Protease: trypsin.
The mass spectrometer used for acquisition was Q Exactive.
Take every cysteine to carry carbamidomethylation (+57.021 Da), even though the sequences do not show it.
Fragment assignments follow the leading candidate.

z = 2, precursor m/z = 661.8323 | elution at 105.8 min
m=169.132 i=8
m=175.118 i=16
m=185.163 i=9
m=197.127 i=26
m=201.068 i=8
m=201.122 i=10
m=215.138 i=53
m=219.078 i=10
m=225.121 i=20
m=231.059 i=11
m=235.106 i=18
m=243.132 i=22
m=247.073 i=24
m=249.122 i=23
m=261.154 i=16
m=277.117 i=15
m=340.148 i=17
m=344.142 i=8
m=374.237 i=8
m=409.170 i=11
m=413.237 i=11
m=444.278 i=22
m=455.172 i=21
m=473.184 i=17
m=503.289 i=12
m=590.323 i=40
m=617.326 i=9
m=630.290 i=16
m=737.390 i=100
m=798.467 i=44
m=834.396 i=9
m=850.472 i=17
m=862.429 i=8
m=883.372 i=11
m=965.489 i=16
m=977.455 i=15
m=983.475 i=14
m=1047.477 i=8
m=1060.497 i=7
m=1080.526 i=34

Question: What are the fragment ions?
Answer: 175.118 (y1), 503.289 (y4), 590.323 (y5), 737.390 (y6), 850.472 (y7), 965.489 (y8), 1080.526 (y9), 243.132 (b2), 473.184 (b4), 225.121 (b2-H2O), 340.148 (b3-H2O), 455.172 (b4-H2O), 215.138 (a2), 231.059 (internal DD), 235.106 (internal FS), 344.142 (internal LDD)

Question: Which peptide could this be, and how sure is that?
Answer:
* ELDDIFSSQIR	secure

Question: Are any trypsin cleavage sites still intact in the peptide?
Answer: None present.

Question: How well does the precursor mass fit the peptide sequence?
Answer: The expected m/z is 661.8330, making the error -1.0 ppm.

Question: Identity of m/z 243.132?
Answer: The peak at m/z 243.132 belongs to b2, i.e. the first 2 residues (EL), charge 1+.

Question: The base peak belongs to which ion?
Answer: The peak at m/z 737.390 is assigned to y6, which represents the last 6 residues (FSSQIR), charge 1+.